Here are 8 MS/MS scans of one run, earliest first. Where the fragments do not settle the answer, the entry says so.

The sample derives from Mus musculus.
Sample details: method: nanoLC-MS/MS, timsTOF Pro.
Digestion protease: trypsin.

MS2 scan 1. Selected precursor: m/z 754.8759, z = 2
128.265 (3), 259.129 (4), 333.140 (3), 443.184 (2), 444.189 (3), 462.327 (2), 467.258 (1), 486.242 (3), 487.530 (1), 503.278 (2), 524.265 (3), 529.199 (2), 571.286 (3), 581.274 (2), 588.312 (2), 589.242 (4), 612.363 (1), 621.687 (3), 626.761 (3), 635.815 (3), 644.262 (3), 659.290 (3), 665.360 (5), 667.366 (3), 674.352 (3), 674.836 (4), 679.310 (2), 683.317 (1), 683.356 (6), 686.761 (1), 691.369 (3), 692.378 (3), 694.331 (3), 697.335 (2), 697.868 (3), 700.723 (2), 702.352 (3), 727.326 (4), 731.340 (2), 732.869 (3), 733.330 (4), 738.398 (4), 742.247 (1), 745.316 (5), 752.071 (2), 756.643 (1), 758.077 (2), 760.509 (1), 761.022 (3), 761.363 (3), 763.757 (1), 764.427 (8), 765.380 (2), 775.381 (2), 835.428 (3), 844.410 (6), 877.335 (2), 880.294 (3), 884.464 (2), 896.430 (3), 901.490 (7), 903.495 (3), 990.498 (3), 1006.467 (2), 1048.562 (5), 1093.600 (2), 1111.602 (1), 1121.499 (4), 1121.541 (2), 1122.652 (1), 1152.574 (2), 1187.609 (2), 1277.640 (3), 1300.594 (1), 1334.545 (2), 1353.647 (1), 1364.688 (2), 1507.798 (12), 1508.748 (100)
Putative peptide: (cam)-SSTQFHVFELTR [85%]
Matched intensity: 47%
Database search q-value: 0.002
Source protein: BBSome complex member BBS2 (Bbs2, Q9CWF6)
Location: 465-476
Peak labels: 1508.748 -> precursor | 764.427 -> y6 | 901.490 -> y7 | 844.410 -> b7 | 745.316 -> b6 | 1048.562 -> y8 | 665.360 -> y5 | 727.326 -> b6-H2O | 1277.640 -> y10 | 333.140 -> b3 | 884.464 -> y7-NH3 | 443.184 -> b4-H2O | 1364.688 -> y11

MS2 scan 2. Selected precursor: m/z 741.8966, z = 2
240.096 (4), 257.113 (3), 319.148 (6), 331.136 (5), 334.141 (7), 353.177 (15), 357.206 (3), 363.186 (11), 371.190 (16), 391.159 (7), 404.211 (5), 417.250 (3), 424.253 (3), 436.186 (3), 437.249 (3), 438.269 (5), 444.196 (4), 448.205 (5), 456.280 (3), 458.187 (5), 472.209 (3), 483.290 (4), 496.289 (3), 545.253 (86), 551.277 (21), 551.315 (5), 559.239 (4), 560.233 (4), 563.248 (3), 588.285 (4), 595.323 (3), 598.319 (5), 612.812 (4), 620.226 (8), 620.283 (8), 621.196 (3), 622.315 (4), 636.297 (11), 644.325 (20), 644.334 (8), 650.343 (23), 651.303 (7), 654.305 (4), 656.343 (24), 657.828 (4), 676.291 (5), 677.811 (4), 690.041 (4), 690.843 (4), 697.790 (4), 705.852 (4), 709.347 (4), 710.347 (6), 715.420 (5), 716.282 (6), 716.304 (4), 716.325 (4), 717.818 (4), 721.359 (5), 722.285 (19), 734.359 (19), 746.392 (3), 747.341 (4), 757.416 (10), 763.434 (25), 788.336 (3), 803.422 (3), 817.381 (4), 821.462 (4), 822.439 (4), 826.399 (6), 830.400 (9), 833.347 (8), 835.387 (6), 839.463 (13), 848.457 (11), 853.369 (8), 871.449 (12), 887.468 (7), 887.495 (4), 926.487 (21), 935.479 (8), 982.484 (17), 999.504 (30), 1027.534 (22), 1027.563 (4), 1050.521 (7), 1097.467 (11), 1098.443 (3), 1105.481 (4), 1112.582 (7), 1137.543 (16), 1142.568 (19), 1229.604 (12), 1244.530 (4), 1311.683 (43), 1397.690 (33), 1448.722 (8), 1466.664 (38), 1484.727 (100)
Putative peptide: EQLIQNLVPE(cam)DK [40%] / EQLIQNLVPED(cam)K [30%]
Localization is not certain.
Peak labels, taking the likeliest candidate: 545.253 -> y4 | 999.504 -> y8 | 644.325 -> y5 | 982.484 -> y8-NH3 | 371.190 -> b3 | 353.177 -> b3-H2O | 839.463 -> b7 | 871.449 -> y7 | 757.416 -> y6 | 1112.582 -> y9 | 448.205 -> y3 | 821.462 -> b7-H2O | 240.096 -> b2-H2O | 709.347 -> b6-NH3 | 822.439 -> b7-NH3 | 483.290 -> internal QLIQ | 424.253 -> internal NLVP

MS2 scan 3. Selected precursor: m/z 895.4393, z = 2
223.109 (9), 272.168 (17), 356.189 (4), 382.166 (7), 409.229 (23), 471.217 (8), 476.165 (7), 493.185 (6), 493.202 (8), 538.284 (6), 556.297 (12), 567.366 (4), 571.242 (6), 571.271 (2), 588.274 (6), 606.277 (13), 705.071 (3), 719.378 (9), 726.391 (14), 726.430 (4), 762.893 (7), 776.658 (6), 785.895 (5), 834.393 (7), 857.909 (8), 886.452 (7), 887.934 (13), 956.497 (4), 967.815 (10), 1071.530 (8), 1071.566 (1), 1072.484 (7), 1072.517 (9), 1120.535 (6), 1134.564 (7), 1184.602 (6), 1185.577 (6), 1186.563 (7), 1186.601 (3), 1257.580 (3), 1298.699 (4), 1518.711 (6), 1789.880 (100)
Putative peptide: SYNQIIDTEGIFHPR [99%]
Matched intensity: 63%
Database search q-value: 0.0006
Source protein: Leucine-rich repeat-containing protein 23 (Lrrc23, O35125)
Location: 139-153
Peak labels: 1789.880 -> precursor | 409.229 -> y3 | 272.168 -> y2 | 726.391 -> y6 | 606.277 -> b5 | 556.297 -> y4 | 719.378 -> b6 | 223.109 -> a2 | 1071.530 -> y9 | 493.202 -> b4 | 886.452 -> precursor-H2O²⁺ | 834.393 -> b7 | 538.284 -> y4-H2O | 588.274 -> b5-H2O | 1518.711 -> b13 | 1184.602 -> y10 | 956.497 -> y8 | 356.189 -> internal NQI

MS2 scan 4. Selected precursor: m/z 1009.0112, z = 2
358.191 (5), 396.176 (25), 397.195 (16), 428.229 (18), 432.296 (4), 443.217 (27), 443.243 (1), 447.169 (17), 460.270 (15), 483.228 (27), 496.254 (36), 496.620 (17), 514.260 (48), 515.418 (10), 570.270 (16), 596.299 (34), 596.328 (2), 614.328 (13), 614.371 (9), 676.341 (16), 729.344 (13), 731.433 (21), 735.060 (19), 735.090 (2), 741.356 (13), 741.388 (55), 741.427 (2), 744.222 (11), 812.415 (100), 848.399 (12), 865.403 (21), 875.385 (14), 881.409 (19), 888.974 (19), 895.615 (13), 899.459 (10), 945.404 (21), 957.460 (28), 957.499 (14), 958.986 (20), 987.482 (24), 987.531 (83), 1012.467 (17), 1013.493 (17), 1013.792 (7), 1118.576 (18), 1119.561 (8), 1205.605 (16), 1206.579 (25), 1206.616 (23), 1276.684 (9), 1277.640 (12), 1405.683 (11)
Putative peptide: (cam)-ANLSAVQASMPLTSEEALK [40%]
Peak labels: 812.415 -> b8 | 987.531 -> y9 | 741.388 -> b7 | 514.260 -> b5 | 496.254 -> b5-H2O | 596.299 -> b6-NH3 | 443.217 -> b4 | 1206.616 -> y11+i | 1118.576 -> y10 | 447.169 -> internal TSEE | 1205.605 -> y11 | 676.341 -> y6 | 460.270 -> y4 | 899.459 -> b9 | 443.243 -> y4-NH3

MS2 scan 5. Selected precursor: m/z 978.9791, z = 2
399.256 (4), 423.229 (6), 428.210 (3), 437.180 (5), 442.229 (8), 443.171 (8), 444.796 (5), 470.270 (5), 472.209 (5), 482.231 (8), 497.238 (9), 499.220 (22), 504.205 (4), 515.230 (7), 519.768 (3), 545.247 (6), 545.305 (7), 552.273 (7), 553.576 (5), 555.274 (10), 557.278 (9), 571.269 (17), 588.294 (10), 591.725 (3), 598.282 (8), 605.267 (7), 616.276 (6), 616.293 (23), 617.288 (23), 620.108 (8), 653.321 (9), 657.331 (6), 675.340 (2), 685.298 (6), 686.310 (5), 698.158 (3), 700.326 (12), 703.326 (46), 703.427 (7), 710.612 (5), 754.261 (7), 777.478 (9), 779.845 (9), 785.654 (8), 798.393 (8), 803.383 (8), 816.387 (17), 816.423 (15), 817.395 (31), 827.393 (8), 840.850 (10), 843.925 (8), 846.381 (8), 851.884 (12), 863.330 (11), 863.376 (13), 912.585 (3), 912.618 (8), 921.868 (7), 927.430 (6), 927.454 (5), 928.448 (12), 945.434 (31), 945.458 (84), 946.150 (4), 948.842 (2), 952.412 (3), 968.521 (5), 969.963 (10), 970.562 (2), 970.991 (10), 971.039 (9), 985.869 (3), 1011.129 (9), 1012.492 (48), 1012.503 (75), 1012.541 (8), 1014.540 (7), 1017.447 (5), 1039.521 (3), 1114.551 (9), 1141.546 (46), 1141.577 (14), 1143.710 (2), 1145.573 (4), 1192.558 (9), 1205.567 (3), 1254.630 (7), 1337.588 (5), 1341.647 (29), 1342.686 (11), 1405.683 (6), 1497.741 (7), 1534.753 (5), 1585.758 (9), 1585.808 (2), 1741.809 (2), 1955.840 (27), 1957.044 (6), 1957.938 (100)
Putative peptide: AAETSGVSLEPVYTETFR [99%]
Matched intensity: 40%
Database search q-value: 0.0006
Source protein: EF-hand calcium-binding domain-containing protein 5 (Efcab5, A0JP43)
Location: 892-909
Peak labels: 945.458 -> b10 | 1012.503 -> y8 | 1141.546 -> y9 | 703.326 -> b8 | 1341.647 -> y11 | 616.293 -> b7 | 499.220 -> b6-H2O | 816.387 -> y6 | 571.269 -> y9²⁺ | 816.423 -> b9 | 1141.577 -> b12 | 588.294 -> a7 | 969.963 -> precursor-H2O²⁺ | 653.321 -> y5 | 598.282 -> b7-H2O | 798.393 -> b9-H2O | 1254.630 -> y10 | 1497.741 -> y13 | 552.273 -> y4 | 927.430 -> b10-H2O | 685.298 -> b8-H2O | 1405.683 -> b14 | 423.229 -> y3 | 1534.753 -> b15

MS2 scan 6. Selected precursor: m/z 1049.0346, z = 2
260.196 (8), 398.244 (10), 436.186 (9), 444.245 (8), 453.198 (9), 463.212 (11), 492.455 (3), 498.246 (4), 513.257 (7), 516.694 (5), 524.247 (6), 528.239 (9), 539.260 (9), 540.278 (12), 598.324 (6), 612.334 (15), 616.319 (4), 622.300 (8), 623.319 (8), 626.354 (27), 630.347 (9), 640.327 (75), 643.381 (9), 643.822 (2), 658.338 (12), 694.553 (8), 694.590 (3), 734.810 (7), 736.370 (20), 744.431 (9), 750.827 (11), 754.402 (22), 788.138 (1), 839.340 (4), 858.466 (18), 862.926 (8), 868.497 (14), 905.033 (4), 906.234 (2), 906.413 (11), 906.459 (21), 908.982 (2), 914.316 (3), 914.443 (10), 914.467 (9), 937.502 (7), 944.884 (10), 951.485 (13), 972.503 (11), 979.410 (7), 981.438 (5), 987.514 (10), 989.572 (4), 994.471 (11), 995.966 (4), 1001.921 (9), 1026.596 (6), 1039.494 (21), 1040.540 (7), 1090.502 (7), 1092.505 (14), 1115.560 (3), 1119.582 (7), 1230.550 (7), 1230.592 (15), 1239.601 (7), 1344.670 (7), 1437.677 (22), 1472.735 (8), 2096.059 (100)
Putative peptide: (cam)-VLQDLQLDQENQQDLLK [75%]
Peak labels: 626.354 -> b5 | 754.402 -> b6 | 736.370 -> y12²⁺ | 858.466 -> y7 | 1230.592 -> y10 | 987.514 -> y8 | 398.244 -> b3 | 914.467 -> y15²⁺ | 744.431 -> y6 | 260.196 -> y2 | 513.257 -> b4 | 1040.540 -> precursor-NH3²⁺ | 1239.601 -> b10 | 1115.560 -> y9

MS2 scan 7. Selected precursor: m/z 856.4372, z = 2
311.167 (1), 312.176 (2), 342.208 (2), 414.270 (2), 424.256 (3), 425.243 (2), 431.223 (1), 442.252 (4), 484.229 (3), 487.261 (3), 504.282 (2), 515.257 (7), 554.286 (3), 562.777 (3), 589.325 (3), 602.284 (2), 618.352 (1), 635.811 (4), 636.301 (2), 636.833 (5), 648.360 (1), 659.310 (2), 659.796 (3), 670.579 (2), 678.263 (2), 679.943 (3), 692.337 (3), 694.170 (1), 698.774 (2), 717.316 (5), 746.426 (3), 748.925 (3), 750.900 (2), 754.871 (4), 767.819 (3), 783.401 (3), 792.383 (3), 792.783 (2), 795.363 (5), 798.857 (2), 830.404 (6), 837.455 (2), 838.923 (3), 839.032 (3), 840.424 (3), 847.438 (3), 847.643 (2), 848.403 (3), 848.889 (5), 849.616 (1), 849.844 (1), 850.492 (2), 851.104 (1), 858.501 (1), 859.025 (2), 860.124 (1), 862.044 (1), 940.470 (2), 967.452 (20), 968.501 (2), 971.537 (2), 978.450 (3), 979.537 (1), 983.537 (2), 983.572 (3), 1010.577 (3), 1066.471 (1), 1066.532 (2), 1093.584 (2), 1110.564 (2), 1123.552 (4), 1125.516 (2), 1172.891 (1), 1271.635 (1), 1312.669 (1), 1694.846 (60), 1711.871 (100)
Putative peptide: QSLLFGVHLDSNEPR [99%]
Matched intensity: 46%
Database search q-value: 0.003
Source protein: Cilia- and flagella-associated protein 251 (Cfap251, E9Q743)
Location: 895-909
Peak labels: 1711.871 -> precursor | 967.452 -> y8 | 515.257 -> y4 | 830.404 -> y7 | 717.316 -> y6 | 1123.552 -> y10 | 635.811 -> y11²⁺ | 847.438 -> precursor-H2O²⁺ | 783.401 -> y14-H2O²⁺ | 424.256 -> b4-H2O | 484.229 -> y8²⁺ | 589.325 -> b5 | 602.284 -> y5 | 1093.584 -> b10-NH3 | 1066.532 -> y9 | 425.243 -> b4-NH3 | 311.167 -> b3-H2O

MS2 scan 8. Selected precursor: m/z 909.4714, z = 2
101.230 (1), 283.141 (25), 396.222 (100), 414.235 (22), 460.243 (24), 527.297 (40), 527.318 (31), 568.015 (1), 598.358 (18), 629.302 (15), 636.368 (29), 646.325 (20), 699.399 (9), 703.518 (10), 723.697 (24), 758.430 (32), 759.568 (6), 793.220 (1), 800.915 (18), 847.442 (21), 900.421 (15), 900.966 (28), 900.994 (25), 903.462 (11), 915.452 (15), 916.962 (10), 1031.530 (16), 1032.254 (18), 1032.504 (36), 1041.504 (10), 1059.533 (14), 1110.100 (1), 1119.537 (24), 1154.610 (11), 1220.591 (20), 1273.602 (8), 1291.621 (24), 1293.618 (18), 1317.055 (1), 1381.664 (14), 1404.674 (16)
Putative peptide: (cam)-AATIIATSEGSLWGLDR [70%]
Peak labels: 396.222 -> b4-H2O | 1032.504 -> y9 | 527.318 -> b5 | 900.966 -> precursor-NH3²⁺ | 283.141 -> b3-H2O | 460.243 -> y4 | 1119.537 -> y10 | 1291.621 -> y12 | 414.235 -> b4 | 646.325 -> y5 | 1220.591 -> y11 | 800.915 -> y15-H2O²⁺ | 598.358 -> b6 | 1031.530 -> a11 | 629.302 -> y5-NH3 | 1059.533 -> b11 | 903.462 -> y8 | 1154.610 -> b12-H2O | 1041.504 -> b11-H2O | 699.399 -> b7 | 1273.602 -> y12-H2O